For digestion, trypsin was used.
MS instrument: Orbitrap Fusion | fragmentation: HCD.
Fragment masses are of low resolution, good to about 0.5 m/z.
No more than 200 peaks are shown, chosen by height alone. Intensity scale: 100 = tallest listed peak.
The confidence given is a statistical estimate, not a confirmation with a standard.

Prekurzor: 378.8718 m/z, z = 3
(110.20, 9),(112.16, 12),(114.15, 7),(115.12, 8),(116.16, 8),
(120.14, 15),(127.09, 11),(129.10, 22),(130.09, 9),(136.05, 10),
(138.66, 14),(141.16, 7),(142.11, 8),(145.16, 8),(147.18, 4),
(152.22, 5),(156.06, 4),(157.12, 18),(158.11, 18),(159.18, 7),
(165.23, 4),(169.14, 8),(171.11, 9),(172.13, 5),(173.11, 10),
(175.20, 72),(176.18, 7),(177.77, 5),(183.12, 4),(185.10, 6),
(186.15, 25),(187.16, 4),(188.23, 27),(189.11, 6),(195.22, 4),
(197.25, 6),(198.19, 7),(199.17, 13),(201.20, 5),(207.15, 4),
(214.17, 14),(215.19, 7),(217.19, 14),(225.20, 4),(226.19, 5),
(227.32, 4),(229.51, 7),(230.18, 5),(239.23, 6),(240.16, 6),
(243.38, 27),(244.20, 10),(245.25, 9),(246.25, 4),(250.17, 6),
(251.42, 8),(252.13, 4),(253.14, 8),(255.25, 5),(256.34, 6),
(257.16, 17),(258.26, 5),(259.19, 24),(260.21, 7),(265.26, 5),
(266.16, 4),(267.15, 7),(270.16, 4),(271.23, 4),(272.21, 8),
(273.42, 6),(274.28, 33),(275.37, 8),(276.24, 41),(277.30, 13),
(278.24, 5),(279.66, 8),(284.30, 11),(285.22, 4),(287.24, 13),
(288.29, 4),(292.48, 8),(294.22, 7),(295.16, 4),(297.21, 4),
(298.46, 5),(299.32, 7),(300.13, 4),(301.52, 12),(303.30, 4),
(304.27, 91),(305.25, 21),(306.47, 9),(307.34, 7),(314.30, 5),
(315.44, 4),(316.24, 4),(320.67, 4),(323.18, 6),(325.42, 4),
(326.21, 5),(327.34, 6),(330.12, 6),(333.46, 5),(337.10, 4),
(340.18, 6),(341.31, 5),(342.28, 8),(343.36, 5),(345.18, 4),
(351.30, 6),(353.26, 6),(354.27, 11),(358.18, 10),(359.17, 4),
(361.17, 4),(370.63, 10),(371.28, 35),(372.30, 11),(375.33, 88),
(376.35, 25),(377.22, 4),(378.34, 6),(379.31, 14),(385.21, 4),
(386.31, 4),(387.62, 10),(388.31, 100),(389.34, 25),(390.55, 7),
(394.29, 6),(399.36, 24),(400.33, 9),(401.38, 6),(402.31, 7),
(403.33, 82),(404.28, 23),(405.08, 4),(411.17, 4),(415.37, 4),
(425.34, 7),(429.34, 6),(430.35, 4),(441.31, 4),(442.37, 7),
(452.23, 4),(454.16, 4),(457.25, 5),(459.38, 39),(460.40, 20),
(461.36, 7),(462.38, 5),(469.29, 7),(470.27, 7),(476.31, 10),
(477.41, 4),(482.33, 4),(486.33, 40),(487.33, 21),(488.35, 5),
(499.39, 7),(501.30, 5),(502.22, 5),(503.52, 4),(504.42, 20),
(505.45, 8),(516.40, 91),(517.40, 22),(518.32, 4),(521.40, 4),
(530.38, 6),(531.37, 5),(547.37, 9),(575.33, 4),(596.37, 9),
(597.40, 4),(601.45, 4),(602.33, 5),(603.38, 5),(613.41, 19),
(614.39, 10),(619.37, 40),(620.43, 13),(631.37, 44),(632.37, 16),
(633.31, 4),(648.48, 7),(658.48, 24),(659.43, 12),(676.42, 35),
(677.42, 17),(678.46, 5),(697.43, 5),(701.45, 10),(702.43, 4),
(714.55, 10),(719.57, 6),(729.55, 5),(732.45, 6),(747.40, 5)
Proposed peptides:
1. RFVTDGANVR [99%]
Mass error: -0.5 ppm; Observed mass: 1133.594 Da; Order not shown by the fragments: R1-F2
Fragment matches: imm. F (120.14), y1 (175.20), y2 (274.28), a2 (276.24), b2-NH3 (287.24), b2 (304.27), y3-NH3 (371.28), y3-NH3 iso1 (372.30), a3 (375.33), y3 (388.31), y3 iso1 (389.34), b3 (403.33), b3 iso1 (404.28), y4 (459.38), b4-H2O (486.33), b4 (504.42), b4 iso1 (505.45), y5 (516.40), y5 iso1 (517.40), b5 (619.37), b5 iso1 (620.43), y6 (631.37), y6 iso1 (632.37), b6 (676.42), b6 iso1 (677.42), y7 (732.45)